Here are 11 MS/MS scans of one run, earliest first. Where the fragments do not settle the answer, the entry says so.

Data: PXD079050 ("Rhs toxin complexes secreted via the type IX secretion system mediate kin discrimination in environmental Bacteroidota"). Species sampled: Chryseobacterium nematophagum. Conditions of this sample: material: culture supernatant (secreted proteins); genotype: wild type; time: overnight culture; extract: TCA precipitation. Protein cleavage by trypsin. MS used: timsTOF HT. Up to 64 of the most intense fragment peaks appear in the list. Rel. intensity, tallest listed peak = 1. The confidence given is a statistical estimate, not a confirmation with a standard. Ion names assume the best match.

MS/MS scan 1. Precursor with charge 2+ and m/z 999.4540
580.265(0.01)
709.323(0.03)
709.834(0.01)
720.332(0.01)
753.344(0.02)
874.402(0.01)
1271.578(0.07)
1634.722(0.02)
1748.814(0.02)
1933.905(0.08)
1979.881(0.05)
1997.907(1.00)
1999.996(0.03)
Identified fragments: b5 at 580.265, b6-H2O at 709.323, y13²⁺ at 709.834, y7-H2O at 720.332, y14²⁺ at 753.344, y16²⁺ at 874.402, y12 at 1271.578, y15 at 1634.722, parent at 1997.907
Putative peptide: SYIQ(deam)SFPNQGHTM(ox)NASAK - 0.90

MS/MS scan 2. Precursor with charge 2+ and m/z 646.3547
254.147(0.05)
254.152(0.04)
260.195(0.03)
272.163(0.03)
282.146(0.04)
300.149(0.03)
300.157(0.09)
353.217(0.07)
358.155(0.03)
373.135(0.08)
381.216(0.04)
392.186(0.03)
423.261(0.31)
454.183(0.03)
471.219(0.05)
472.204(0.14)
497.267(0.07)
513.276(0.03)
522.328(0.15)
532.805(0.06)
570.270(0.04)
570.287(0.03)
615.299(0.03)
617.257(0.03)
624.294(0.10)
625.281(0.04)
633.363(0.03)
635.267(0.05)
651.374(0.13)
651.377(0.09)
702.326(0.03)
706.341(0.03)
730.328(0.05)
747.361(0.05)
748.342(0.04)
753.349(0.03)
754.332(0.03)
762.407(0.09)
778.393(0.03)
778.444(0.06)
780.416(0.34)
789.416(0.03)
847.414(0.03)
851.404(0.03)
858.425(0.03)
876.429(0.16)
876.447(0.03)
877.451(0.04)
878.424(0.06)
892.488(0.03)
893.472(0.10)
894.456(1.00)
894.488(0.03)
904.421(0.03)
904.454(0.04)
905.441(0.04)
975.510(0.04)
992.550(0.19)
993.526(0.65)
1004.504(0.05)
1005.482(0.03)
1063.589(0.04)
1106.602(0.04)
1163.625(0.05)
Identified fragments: y2 at 260.195, a3 at 272.163, b3-H2O at 282.146, b3 at 300.157, b4-H2O at 381.216, int Q(deam)VY at 392.186, y3 at 423.261, int VNQQ(deam) at 471.219, b5 at 513.276, y4 at 522.328, b6-NH3 at 624.294, y5 at 651.374, b7-NH3 at 753.349, y6-NH3 at 762.407, y7-NH3 at 876.447, y7 at 893.472, y8-NH3 at 975.510, y8 at 992.550
Putative peptide: EGIVNQQ(deam)VYLK - 0.95

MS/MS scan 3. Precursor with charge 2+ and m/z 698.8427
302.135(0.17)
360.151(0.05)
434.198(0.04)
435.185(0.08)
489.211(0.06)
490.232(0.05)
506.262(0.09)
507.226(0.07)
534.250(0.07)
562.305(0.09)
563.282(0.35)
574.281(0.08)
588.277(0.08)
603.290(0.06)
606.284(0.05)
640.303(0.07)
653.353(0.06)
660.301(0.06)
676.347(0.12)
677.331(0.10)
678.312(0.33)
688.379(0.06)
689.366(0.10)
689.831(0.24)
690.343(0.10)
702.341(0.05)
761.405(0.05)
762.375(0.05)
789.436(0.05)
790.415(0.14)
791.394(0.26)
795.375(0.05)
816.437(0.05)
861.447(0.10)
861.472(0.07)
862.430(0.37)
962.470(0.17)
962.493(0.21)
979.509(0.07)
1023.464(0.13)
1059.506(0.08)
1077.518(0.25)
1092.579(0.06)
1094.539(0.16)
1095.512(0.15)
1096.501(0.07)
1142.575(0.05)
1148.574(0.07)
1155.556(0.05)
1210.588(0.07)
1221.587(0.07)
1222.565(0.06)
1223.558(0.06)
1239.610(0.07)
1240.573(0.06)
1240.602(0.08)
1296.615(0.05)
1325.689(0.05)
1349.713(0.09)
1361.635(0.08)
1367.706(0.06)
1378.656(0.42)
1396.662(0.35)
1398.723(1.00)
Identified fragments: b4 at 434.198, y4 at 506.262, y5 at 563.282, b6-H2O at 588.277, b6 at 606.284, y12-H2O²⁺ at 640.303, y6 at 678.312, parent-H2O²⁺ at 689.831, b7-NH3 at 702.341, y7 at 791.394, y8 at 862.430, y10-H2O at 1059.506, y10 at 1077.518, y11-H2O at 1222.565, y11-NH3 at 1223.558, y11 at 1240.573
Putative peptide: VGYNTAIN(deam)GPFN(deam)K - 0.90; else VGYN(deam)TAINGPFN(deam)K - 0.05
Same sequence; the site is what is uncertain.

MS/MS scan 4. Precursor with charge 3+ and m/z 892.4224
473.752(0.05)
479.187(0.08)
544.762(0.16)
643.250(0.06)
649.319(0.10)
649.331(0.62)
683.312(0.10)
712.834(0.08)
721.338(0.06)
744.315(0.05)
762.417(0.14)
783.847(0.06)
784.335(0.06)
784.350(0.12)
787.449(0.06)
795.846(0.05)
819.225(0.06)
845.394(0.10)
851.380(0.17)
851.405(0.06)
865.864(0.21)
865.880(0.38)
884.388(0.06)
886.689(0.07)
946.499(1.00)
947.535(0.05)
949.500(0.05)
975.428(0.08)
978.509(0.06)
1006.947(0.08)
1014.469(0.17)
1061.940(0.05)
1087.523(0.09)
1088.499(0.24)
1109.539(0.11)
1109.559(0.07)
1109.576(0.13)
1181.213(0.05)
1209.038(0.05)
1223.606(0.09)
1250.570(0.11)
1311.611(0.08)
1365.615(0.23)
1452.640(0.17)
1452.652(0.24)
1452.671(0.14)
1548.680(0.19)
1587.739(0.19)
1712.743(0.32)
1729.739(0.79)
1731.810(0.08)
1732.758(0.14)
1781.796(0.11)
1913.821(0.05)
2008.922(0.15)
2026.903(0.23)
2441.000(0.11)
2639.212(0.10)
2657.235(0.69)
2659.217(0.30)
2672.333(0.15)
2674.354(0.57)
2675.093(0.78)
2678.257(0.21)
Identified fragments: y10²⁺ at 473.752, int YNSN at 479.187, b9²⁺ at 544.762, y7 at 649.331, b11²⁺ at 683.312, y14²⁺ at 712.834, y8 at 762.417, b13²⁺ at 783.847, y10 at 946.499, b8 at 975.428, b9 at 1088.499, y11 at 1109.559, y12 at 1223.606, b11 at 1365.615, b12 at 1452.640, b13-H2O at 1548.680, y15 at 1587.739, b14-NH3 at 1712.743, b14 at 1729.739, b16 at 1913.821, b17-H2O at 2008.922, b17 at 2026.903
Putative peptide: TC(cam)NKN(deam)NIEIYNSNYPSLPAGYGGK - 0.25; else TC(cam)N(deam)KNNIEIYNSNYPSLPAGYGGK - 0.20; else TC(cam)NKNN(deam)IEIYNSNYPSLPAGYGGK - 0.20; else TC(cam)NKNNIEIYN(deam)SNYPSLPAGYGGK - 0.05
Same sequence; the site is what is uncertain.

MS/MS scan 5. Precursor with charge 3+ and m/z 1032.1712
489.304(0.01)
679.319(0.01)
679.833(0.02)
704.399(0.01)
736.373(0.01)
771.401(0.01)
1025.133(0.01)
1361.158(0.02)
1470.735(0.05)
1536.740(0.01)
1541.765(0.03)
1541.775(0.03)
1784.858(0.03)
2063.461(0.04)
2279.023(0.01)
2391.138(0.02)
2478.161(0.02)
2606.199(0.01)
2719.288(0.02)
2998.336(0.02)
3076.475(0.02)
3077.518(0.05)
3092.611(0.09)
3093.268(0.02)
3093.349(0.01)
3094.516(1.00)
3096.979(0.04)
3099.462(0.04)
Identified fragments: y4 at 489.304, b12²⁺ at 679.319, y6 at 704.399, b14²⁺ at 771.401, b13 at 1470.735, y13-NH3 at 1536.740, b14 at 1541.775, b16 at 1784.858, b21 at 2391.138, b22 at 2478.161, b23 at 2606.199, b24 at 2719.288, parent at 3094.516
Putative peptide: HTHKVDGNPEEILAQN(deam)SYNELSQLQTK - 0.45; else HTHKVDGNPEEILAQ(deam)NSYNELSQLQTK - 0.40
Same sequence; the site is what is uncertain.

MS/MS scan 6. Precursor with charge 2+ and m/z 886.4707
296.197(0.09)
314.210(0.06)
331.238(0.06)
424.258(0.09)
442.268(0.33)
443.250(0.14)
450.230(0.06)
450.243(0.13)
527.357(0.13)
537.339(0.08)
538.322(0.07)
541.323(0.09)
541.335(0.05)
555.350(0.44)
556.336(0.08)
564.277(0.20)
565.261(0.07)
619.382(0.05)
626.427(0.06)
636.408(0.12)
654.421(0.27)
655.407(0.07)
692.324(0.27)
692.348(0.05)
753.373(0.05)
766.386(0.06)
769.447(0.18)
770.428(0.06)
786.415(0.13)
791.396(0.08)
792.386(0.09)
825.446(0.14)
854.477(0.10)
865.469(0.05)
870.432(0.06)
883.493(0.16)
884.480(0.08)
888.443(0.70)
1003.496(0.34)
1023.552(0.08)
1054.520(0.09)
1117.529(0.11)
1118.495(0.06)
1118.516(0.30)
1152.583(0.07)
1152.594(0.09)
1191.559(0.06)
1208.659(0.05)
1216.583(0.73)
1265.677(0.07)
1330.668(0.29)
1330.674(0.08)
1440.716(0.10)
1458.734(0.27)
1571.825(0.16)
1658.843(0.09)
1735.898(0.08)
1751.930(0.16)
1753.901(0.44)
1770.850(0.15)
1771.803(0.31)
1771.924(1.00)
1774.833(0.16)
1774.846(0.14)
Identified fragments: b3-H2O at 296.197, b3 at 314.210, b4-H2O at 424.258, b4 at 442.268, y4 at 450.243, a5 at 527.357, b5-H2O at 537.339, b5-NH3 at 538.322, b5 at 555.350, y5 at 564.277, a6 at 626.427, b6-H2O at 636.408, b6 at 654.421, b7 at 769.447, y14²⁺ at 786.415, y7 at 792.386, y8-CH4SO at 825.446, parent-CH4SO²⁺ at 854.477, b8-H2O at 865.469, b8 at 883.493, y9 at 1003.496, y10-CH4SO at 1054.520, y10 at 1118.516, b11 at 1208.659, y12 at 1330.668, y13-H2O at 1440.716, y13 at 1458.734, y14 at 1571.825, y15 at 1658.843, parent at 1771.924
Putative peptide: LSLQIVDNPVQ(deam)NGM(ox)VK - 0.45; else LSLQIVDNPVQN(deam)GM(ox)VK - 0.30; else LSLQIVDN(deam)PVQNGM(ox)VK - 0.15
Same sequence; the site is what is uncertain.

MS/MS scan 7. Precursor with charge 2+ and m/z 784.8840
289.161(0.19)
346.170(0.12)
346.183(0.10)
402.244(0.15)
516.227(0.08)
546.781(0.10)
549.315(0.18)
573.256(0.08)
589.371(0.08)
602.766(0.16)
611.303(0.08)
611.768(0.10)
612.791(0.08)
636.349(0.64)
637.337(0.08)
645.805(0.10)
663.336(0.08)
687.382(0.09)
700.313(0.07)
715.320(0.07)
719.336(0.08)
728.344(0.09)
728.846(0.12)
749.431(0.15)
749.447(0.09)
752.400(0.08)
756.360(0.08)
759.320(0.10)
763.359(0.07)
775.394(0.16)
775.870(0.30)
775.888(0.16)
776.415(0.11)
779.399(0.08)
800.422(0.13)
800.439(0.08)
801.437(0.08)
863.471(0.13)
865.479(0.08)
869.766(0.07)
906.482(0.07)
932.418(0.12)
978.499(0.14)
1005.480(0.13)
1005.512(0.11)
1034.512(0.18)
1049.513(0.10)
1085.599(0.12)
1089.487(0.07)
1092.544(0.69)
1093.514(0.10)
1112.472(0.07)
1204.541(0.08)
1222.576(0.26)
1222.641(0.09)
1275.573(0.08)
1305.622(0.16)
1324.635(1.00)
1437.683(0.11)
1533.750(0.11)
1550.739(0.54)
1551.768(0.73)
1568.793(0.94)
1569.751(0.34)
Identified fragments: y3 at 289.161, b3 at 346.183, y4 at 402.244, b5-H2O at 516.227, y11²⁺ at 546.781, y5 at 549.315, b6-H2O at 573.256, y6 at 636.349, y14-H2O²⁺ at 719.336, y14²⁺ at 728.344, y14²⁺+i at 728.846, y7 at 749.431, parent-H2O²⁺ at 775.870, y8 at 863.471, y9 at 978.499, y11 at 1092.544, y13 at 1324.635, y14-H2O at 1437.683
Putative peptide: LMTMGGN(deam)NLSFIGGR - 0.95

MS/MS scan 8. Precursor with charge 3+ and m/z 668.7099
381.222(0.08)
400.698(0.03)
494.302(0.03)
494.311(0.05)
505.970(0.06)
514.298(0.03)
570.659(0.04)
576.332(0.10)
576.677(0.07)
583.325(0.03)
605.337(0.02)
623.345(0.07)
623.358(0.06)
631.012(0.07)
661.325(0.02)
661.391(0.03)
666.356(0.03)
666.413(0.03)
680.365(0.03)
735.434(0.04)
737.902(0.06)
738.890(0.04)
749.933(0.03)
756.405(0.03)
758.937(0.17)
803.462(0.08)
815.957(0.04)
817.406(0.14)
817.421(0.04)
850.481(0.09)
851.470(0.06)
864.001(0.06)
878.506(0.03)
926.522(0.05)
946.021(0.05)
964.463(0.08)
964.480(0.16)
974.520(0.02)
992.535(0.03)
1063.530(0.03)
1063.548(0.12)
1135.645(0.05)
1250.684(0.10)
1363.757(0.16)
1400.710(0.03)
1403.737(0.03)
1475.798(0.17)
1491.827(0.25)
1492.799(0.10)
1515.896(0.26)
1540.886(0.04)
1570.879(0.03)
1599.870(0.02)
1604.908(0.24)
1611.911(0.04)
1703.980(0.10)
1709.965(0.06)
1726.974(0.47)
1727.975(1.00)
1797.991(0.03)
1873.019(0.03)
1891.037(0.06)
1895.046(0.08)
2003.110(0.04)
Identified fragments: y3 at 381.222, y4 at 494.311, y5-H2O at 605.337, y5 at 623.345, y16³⁺ at 631.012, b6-H2O at 666.356, y13-H2O²⁺ at 749.933, y13²⁺ at 758.937, b14-H2O²⁺ at 803.462, y14²⁺ at 815.957, y7 at 851.470, y16²⁺ at 946.021, b10-H2O at 1135.645, b11-H2O at 1250.684, b12-H2O at 1363.757, b13-H2O at 1492.799, y15-H2O at 1709.965, y15 at 1727.975, y16-H2O at 1873.019, y16 at 1891.037
Putative peptide: IYPNPVKDLLN(deam)IELPHK - 0.55; else IYPN(deam)PVKDLLNIELPHK - 0.20
Same sequence; the site is what is uncertain.

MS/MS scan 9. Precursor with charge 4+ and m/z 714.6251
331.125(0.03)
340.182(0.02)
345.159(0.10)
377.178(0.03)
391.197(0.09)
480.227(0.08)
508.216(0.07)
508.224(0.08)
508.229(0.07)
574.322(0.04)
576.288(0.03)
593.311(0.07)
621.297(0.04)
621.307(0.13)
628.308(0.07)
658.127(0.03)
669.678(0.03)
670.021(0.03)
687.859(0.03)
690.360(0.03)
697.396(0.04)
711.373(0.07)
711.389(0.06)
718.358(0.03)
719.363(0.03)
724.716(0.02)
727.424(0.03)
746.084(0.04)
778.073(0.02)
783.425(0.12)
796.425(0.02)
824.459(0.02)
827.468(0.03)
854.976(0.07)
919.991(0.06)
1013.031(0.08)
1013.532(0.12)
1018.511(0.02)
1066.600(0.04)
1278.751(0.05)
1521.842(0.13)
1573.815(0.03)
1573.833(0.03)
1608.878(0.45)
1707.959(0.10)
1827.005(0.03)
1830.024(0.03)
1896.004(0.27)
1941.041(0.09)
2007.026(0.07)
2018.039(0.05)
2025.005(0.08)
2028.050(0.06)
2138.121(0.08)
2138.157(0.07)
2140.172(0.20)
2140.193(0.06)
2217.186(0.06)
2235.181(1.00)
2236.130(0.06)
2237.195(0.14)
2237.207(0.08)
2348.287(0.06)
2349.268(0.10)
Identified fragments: int SQN(deam) at 331.125, b3 at 345.159, int NYI at 391.197, a4 at 480.227, b4 at 508.224, y5 at 574.322, a5 at 593.311, b5 at 621.307, a6 at 690.360, y12²⁺ at 697.396, y6 at 711.373, b6 at 718.358, y21³⁺ at 783.425, y14-NH3²⁺ at 796.425, y7 at 824.459, y16²⁺ at 919.991, y18²⁺ at 1013.031, y18²⁺+i at 1013.532, y9 at 1066.600, y11 at 1278.751, y13 at 1521.842, y14 at 1608.878, y15 at 1707.959, y17 at 1896.004, y18-H2O at 2007.026, y19 at 2138.121, y20-H2O at 2217.186, y20 at 2235.181, y21 at 2348.287
Putative peptide: MVNYIPIEGMVSQN(deam)VLNKIHNIQ(deam)AK - 0.45; else MVNYIPIEGMVSQN(deam)VLNKIHN(deam)IQAK - 0.35; else MVNYIPIEGMVSQ(deam)NVLNKIHNIQ(deam)AK - 0.10; else MVNYIPIEGMVSQ(deam)NVLNKIHN(deam)IQAK - 0.05
Same sequence; the site is what is uncertain.

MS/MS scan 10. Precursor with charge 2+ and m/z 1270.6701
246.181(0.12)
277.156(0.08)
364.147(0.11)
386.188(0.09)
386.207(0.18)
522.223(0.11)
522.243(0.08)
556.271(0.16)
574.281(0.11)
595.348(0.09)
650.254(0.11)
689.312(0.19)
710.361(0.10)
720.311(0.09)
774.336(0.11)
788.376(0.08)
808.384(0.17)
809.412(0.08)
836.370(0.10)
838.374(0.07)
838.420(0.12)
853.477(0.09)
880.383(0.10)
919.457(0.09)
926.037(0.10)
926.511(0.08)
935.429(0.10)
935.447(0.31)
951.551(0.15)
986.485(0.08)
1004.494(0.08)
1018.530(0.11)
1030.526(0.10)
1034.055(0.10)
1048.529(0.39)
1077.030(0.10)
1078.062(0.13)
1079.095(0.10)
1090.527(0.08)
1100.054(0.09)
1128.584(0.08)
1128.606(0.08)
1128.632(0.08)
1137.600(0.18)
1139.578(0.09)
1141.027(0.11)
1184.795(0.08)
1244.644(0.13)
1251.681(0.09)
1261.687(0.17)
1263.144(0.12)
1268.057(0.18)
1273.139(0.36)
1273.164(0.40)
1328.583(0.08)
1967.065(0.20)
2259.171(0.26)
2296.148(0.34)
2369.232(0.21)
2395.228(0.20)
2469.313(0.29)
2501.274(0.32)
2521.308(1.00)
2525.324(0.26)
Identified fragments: y2 at 246.181, int TDF at 364.147, b4 at 386.207, b6-H2O at 556.271, b6 at 574.281, y5 at 595.348, b7 at 689.312, y6 at 710.361, a8 at 808.384, b8 at 836.370, y16²⁺ at 926.511, b9 at 935.447, y8 at 951.551, b10-H2O at 1030.526, b10 at 1048.529, y19²⁺ at 1078.062, y20²⁺ at 1128.584, b21-NH3²⁺ at 1139.578, y11 at 1251.681, y17 at 1967.065, y22 at 2469.313
Putative peptide: AVNTSTDFVIQLDNAIKN(deam)SYVVK - 0.98

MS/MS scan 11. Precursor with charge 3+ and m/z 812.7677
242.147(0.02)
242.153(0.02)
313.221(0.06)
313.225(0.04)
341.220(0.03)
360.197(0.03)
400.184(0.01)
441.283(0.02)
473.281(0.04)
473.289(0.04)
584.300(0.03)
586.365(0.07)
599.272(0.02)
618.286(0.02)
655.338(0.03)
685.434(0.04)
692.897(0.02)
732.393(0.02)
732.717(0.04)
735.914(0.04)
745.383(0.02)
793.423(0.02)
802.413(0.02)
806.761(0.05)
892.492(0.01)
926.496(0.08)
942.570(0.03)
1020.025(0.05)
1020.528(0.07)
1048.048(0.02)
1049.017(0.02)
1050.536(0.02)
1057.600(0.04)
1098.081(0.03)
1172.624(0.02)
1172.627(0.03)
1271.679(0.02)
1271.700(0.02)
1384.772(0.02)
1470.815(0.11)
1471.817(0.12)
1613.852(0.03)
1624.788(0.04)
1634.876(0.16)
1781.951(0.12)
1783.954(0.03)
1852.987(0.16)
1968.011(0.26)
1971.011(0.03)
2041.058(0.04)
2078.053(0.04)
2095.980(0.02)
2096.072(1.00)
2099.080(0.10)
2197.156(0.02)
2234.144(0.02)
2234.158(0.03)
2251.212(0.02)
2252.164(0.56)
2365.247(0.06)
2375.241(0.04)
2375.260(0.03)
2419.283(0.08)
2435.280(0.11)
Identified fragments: b3 at 242.153, a4 at 313.225, b4 at 341.220, y3 at 360.197, y4 at 473.281, b7 at 584.300, y5 at 586.365, b8 at 655.338, y6 at 685.434, y12²⁺ at 692.897, b9 at 802.413, parent-H2O³⁺ at 806.761, y8 at 942.570, y18²⁺ at 1020.025, y18²⁺+i at 1020.528, y9 at 1057.600, y20²⁺ at 1098.081, y10 at 1172.627, y11 at 1271.700, y12 at 1384.772, y13 at 1471.817, y14 at 1634.876, y15 at 1781.951, y16 at 1852.987, y17 at 1968.011, y19-H2O at 2078.053, y19 at 2096.072, y21-H2O at 2234.144, y21 at 2252.164, y22 at 2365.247
Putative peptide: ALGVGADAFYSLVDN(deam)EKVIIQGR - 0.99